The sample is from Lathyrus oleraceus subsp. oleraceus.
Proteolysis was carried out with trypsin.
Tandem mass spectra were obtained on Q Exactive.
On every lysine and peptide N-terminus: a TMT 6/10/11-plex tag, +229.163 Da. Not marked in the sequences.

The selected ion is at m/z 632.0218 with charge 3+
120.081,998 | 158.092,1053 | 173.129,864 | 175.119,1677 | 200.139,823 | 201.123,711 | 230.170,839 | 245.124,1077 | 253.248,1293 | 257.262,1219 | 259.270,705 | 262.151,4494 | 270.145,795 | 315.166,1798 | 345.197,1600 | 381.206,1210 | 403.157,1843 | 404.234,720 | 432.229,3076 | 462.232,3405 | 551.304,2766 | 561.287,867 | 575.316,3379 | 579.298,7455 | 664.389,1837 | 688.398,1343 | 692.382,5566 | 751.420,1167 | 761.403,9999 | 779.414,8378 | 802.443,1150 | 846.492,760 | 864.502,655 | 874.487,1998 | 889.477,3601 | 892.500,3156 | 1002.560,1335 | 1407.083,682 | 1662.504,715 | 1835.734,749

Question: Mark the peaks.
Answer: b5-H2O 761.40, b5 779.41, b3 579.30, b4 692.38, y2 262.15, y8 889.48, y4 462.23, y5 575.32, b6 892.50, b2 432.23, a3 551.30, b6-H2O 874.49, a4 664.39, LSN internal 315.17, y1 175.12, b1 345.20, y6 688.40, y9 1002.56, a5 751.42, y7 802.44, y2-NH3 245.12, y1-NH3 158.09, Imm-F 120.08, b3-H2O 561.29, LS-CO internal 173.13, tag ion 230.17, a2 404.23, LS internal 201.12, a6 864.50

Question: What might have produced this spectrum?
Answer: DSFLSLLSNLIAESR
Certainty: 0.99

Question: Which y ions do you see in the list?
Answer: y1, y2, y4, y5, y6, y7, y8 and y9.

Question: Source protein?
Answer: Acetylornithine deacetylase (KIW84_025080, A0A9D4YHB1, Pisum sativum), residues 17 to 31.

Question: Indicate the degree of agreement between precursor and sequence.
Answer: The computed m/z is 632.0210; the error is therefore +1.3 ppm.